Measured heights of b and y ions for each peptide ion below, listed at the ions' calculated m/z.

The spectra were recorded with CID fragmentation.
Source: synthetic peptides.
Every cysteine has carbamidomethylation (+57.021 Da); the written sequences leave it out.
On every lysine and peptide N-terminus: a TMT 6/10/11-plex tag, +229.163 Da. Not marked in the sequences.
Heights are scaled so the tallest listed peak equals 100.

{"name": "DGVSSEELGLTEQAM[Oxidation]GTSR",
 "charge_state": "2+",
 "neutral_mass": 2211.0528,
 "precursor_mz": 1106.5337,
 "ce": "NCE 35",
 "mz_array": [345.197, 501.287, 804.394, 933.436, 934.439, 996.441, 1046.520, 1166.547, 1216.626, 1279.631, 1408.674, 1446.716, 1711.780],
 "intensity_array": [60, 40, 40, 100, 40, 20, 80, 40, 60, 20, 20, 20, 20],
 "ann": ["b1", "b3", "b6", "b7", "y18++", "y9", "b8", "y11", "b10", "y12", "y13", "b12", "y16"]}

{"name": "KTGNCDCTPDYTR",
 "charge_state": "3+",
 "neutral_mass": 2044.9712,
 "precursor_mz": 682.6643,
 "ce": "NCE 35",
 "mz_array": [276.167, 294.218, 326.158, 344.742, 373.252, 376.682, 430.274, 439.230, 510.289, 554.257, 567.802, 587.428, 594.226, 647.818, 651.310, 698.342, 745.497, 746.868, 752.357, 804.382, 859.540, 885.913, 912.388, 936.437, 1019.571, 1027.415, 1134.598, 1187.446, 1358.510, 1395.676, 1459.558],
 "intensity_array": [3, 3, 3, 3, 4, 9, 9, 75, 8, 5, 100, 6, 6, 36, 62, 22, 1, 1, 8, 99, 4, 13, 34, 17, 1, 5, 3, 3, 3, 1, 3],
 "ann": ["y2", "b1++", "y5++", "b2++", "b3++", "y6++", "b4++", "y3", "b5++", "y4", "b6++", "b1", "y9++", "b7++", "y5", "b8++", "b3", "b9++", "y6", "b10++", "b4", "b11++", "y7", "b12++", "b5", "y8", "b6", "y9", "y11", "b8", "y12"]}

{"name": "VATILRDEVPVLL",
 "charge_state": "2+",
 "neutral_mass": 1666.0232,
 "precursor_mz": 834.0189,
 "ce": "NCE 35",
 "mz_array": [245.186, 329.239, 400.276, 441.307, 442.300, 499.813, 501.323, 540.376, 564.335, 614.407, 662.395, 711.930, 727.492, 768.472, 883.593, 940.546, 998.620, 1053.630, 1127.662, 1166.714, 1226.731, 1267.762, 1338.799, 1422.852],
 "intensity_array": [1, 5, 4, 11, 2, 16, 4, 2, 26, 31, 38, 100, 5, 99, 2, 5, 7, 8, 17, 4, 56, 8, 16, 10],
 "ann": ["y2", "b1", "b2", "y4", "b6++", "b7++", "b3", "y5", "b8++", "b4", "b10++", "b11++", "b5", "b12++", "b6", "y8", "b7", "y9", "b8", "y10", "b9", "y11", "y12", "b11"]}